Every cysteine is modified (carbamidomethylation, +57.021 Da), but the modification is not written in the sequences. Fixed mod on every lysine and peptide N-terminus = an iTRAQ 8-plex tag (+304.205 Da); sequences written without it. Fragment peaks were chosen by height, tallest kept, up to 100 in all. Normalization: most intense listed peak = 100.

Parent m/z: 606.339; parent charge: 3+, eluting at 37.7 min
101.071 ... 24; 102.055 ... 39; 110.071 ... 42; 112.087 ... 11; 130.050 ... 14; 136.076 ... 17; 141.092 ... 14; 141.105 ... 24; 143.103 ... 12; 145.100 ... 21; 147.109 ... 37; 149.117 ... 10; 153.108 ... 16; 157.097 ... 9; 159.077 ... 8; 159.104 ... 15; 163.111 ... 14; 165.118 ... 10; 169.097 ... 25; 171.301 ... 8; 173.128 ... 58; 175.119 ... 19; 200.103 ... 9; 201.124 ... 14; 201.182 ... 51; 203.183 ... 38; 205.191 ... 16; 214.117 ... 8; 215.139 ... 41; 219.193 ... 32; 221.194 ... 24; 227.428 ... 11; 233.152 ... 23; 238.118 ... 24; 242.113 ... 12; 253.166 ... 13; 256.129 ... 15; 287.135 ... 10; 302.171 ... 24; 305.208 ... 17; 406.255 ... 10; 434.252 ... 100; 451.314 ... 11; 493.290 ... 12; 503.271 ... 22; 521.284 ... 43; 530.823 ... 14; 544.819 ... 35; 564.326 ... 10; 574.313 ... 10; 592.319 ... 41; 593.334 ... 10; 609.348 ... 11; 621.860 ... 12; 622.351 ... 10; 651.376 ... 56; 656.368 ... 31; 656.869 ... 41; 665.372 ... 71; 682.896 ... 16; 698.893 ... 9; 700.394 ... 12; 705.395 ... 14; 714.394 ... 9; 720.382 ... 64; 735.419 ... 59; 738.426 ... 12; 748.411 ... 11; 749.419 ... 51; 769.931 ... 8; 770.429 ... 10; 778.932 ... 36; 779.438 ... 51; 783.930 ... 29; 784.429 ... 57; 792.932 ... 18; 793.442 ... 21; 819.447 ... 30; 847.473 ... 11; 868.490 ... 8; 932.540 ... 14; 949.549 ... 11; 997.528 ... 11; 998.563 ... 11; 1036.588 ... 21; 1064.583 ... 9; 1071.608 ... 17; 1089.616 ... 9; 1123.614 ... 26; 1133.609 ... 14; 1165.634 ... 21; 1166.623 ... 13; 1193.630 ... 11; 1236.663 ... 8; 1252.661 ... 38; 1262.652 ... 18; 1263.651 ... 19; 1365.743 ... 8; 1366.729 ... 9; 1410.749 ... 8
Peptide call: ESAQVLRPGSPASLT 0.99
Modified residues: only the fixed ones
Molecular formula: C71[13C]7H133N22[15N]O26
Calculated mass: 1815.9997 Da
Intensity explained: 51%
Cleavages seen: 12 of 14
Specificity: one end was not made by the enzyme
Fragment ions:
imm(Q)	101.071
y1-H2O	102.055
imm(R-NH3)	112.087
int. SA	159.077
int. PA	169.097
int. SL-CO	173.128
int. AQ	200.103
int. SL	201.124
y2-H2O	215.139
y2	233.152
int. SPA-H2O	238.118
int. PGS	242.113
int. SPA	256.129
int. SAQ	287.135
y3-H2O	302.171
intact tag	305.208
a1	406.255
b1	434.252
a2	493.290
b2-H2O	503.271
b2	521.284
b7²⁺	544.819
a3	564.326
b3-H2O	574.313
b3	592.319
b8²⁺	593.334
b9²⁺	621.860
b10-H2O²⁺	656.368
b10-NH3²⁺	656.869
b10²⁺	665.372
b11-NH3²⁺	705.395
b4	720.382
b12²⁺	749.419
b13-H2O²⁺	783.930
b13-NH3²⁺	784.429
b13²⁺	792.932
b5	819.447
b6	932.540
y10	998.563
b7-NH3	1071.608
y14-H2O	1365.743
y14-NH3	1366.729

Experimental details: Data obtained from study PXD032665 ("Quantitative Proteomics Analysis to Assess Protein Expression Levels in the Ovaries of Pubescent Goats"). Origin (species): Capra hircus. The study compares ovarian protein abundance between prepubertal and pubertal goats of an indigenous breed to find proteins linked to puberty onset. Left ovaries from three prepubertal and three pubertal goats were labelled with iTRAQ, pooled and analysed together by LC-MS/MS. Recorded for this sample: strain: Anhui white goat; material: ovary; itraq mix: prepubertal and pubertal ovaries. Cleaved with trypsin. Instrument used: Q Exactive HF.